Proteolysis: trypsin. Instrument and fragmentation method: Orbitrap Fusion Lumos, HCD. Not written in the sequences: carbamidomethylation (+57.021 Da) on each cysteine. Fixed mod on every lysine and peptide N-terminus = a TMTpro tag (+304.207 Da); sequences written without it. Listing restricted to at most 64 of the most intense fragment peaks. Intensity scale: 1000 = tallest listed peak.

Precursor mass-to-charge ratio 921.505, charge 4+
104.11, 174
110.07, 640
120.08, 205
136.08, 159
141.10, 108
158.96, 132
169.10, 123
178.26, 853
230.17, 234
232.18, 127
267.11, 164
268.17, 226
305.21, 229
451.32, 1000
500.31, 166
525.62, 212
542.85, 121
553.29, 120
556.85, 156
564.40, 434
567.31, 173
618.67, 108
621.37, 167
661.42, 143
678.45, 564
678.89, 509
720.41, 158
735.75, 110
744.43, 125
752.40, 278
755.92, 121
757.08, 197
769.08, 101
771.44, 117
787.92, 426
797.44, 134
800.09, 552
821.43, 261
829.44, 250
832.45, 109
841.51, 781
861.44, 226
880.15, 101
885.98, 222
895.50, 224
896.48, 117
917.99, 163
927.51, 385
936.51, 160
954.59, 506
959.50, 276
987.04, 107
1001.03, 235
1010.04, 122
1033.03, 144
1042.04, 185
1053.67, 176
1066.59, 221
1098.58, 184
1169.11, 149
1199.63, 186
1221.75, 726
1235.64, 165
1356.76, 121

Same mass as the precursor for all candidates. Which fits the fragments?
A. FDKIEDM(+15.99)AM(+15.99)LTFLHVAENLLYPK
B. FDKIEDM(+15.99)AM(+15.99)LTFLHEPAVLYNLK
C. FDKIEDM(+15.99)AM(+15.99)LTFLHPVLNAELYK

Answer: B

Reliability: very high
Peak annotations:
immonium H: 110.07
immonium F: 120.08
immonium Y: 136.08
int. PA-28: 141.10
int. PA: 169.10
int. HE: 267.11
int. PAV: 268.17
tag ion: 305.21
y1: 451.32
b3^2: 500.31
b4^2: 556.85
y2: 564.40
b2: 567.31
b5^2: 621.37
y3-17: 661.42
y3: 678.45
b6^2: 678.89
y10^2: 744.43
b7^2: 752.40
b8^2: 787.92
b15^3: 821.43
y4: 841.51
b9^2: 861.44
b10^2: 917.99
y5: 954.59
b11-18^2: 959.50
b12-18^2: 1033.03
b12^2: 1042.04
y6: 1053.67
b13^2: 1098.58
y8: 1221.75
b6: 1356.76